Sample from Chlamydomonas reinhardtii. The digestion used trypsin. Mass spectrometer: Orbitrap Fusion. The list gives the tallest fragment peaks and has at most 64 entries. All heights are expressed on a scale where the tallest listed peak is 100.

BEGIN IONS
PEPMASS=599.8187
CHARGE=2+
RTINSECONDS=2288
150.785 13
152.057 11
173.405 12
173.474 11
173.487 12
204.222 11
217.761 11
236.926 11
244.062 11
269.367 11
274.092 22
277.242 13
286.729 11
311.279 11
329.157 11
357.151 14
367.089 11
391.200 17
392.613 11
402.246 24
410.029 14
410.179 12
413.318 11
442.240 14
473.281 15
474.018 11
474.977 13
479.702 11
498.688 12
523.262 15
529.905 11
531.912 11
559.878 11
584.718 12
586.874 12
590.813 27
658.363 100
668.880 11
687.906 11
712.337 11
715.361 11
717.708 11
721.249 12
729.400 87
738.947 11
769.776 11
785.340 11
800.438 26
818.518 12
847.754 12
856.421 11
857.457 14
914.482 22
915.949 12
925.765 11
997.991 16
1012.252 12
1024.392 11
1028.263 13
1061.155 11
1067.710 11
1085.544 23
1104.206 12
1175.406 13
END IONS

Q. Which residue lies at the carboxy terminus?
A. Arginine, written R.

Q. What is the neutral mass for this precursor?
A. The value is 1197.623 Da, the product of (m/z − 1.00728) and 2.

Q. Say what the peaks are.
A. {"y4": 402.246, "y5 +A": 473.281, "y8 +GGA": 658.363, "y9 +A": 729.400, "y10 +A": 800.438, "y11 +G": 857.457, "y12 +G": 914.482, "y15 +GGG": 1085.544, "b8-H2O": 523.262, "precursor-H2O++": 590.813}

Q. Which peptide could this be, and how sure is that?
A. LGGGGGAAGGAAGLGR
How sure: very strong

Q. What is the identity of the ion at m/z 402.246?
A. The peak at m/z 402.246 comes from y4, that is, the last 4 residues (GLGR), charge 1+.

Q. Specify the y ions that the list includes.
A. y4, y5, y8, y9, y10, y11, y12 and y15.

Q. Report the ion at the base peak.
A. Identity of m/z 658.363: y8 - the last 8 residues (GGAAGLGR), charge 1+.